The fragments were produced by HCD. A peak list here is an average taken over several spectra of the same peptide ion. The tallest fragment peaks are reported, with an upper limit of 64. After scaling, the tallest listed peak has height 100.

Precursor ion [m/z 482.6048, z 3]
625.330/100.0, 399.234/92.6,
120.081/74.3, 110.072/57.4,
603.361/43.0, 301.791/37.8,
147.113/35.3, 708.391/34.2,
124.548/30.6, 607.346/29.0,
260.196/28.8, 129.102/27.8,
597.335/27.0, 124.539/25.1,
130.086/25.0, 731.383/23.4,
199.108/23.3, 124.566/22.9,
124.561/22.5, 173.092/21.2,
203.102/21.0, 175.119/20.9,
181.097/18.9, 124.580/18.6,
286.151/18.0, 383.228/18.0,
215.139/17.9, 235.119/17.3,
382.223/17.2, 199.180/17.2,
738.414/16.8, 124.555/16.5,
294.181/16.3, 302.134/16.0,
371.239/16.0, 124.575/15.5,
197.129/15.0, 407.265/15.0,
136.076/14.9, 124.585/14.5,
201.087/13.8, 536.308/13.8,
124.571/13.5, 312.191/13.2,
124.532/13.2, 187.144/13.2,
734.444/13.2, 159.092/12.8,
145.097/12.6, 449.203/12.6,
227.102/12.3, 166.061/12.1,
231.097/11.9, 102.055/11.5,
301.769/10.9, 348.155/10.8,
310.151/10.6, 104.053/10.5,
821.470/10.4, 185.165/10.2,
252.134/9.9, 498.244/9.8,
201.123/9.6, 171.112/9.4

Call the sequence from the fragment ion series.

With m/z 482.6048 and charge 3+, the precursor has a neutral mass of 1444.793 Da.

y series (read from the C-terminus; start 19.018, water plus a proton):
y1 147.113: +128.095 = K
y2 260.196: +113.083 = L/I
y3 407.265: +147.069 = F
y4 536.308: +129.043 = E
y5 607.346: +71.038 = A
y6 708.391: +101.045 = T
y7 821.470: +113.079 = L/I
Between the last y ion and the whole peptide (MH+): 624.33 = an unresolved gap

b-ion series, N-terminus onward, starting at 1.007 (a proton):
b2 286.151: +285.144 = perhaps E + R, or V + W (order unknown)
b3 399.234: +113.083 = L/I
b5 625.330: +226.096 = perhaps E + P (order unknown)
b6 738.414: +113.084 = L/I

So far the sequence reads {285.144}L{226.096}LTAEFLK, with masses in place of the unread parts. I and L are not distinguished.

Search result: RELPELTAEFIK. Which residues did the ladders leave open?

- RE: calculated 285.144, observed 285.144
- PE: calculated 226.095, observed 226.096
The whole peptide comes to 1444.793 Da, against 1444.793 measured.

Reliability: very high, 99%
What each peak is:
147.113 y1
260.196 y2
407.265 y3
536.308 y4
607.346 y5
708.391 y6
821.470 y7
286.151 b2
399.234 b3
625.330 b5
738.414 b6
129.102 y1-H2O
130.086 y1-NH3
371.239 a3
597.335 a5
302.134 int(TAE)
348.155 int(AEF)
449.203 int(TAEF)
102.055 E immonium
120.081 F immonium